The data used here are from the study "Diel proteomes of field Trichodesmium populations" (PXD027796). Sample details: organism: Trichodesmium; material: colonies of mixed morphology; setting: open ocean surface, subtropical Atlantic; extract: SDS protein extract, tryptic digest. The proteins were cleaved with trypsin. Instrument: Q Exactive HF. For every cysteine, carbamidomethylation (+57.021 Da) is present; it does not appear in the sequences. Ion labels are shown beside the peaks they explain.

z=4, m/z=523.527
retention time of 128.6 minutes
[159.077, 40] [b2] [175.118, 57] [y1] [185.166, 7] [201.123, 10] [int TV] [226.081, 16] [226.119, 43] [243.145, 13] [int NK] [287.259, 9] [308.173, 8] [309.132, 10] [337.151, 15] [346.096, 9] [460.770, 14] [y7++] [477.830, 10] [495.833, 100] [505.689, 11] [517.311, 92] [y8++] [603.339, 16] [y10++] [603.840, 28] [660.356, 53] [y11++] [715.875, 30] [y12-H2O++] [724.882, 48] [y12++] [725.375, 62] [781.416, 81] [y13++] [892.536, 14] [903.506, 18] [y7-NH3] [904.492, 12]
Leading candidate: SAENKLENGDITVREFIR (probable)
Mods: none; Calculated monoisotopic mass: 2090.0756 Da